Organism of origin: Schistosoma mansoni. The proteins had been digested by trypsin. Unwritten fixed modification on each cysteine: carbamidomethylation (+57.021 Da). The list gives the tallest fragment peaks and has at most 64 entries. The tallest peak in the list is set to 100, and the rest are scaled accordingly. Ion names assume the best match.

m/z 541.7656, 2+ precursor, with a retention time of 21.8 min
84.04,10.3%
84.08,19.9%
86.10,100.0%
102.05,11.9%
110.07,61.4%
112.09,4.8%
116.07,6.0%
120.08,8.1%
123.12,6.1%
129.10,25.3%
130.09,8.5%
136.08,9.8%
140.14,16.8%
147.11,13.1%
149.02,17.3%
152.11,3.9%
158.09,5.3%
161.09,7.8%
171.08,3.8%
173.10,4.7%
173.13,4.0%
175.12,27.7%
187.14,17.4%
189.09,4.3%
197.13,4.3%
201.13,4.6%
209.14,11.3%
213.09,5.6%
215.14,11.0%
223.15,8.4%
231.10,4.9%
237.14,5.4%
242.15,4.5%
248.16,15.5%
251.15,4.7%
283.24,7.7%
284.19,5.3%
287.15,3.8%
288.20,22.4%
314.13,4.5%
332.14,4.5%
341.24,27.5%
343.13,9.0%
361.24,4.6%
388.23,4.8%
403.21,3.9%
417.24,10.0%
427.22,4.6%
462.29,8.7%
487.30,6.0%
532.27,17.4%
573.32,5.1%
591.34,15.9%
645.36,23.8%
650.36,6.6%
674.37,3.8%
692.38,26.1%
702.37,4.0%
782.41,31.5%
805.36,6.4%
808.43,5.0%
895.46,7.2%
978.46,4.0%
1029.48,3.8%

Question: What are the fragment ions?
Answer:
84.04 → immonium E-H2O
86.10 → immonium L/I
102.05 → immonium E
110.07 → immonium H
112.09 → immonium R-NH3
158.09 → y1-NH3
175.12 → y1
288.20 → y2
417.24 → y3
532.27 → y4
645.36 → y5
782.41 → y6

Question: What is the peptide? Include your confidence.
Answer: NGEHLDEIR - high

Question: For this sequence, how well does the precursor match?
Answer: Calculated m/z: 541.7649; error: +1.3 ppm.